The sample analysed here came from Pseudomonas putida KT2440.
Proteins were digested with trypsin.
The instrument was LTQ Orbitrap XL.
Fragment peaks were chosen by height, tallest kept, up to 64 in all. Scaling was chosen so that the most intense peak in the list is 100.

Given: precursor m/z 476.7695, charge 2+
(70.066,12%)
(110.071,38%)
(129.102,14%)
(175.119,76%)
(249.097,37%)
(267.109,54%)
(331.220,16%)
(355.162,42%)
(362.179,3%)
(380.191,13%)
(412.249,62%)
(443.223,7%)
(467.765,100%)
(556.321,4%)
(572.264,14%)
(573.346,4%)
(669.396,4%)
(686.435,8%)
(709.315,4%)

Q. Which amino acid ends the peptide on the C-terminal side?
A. R (arginine).

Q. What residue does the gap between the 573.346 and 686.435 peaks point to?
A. Observed 113.089, residue mass 113.084, matched to leucine or isoleucine (L/I).

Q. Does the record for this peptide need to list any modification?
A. The answer is no.

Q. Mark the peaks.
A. 175.119 is y1 +R, 331.220 is y2 +R, 573.346 is y4 +IE, 686.435 is y5 +I, 412.249 is y6²⁺ +H, 267.109 is b2 +EH, 380.191 is b3 +I, 556.321 is y4-NH3, 669.396 is y5-NH3, 249.097 is b2-H2O, 362.179 is b3-H2O, 467.765 is precursor-H2O²⁺, 110.071 is H immonium

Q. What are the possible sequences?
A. EHIIERR
Reliability: 99%
Other contenders: nothing close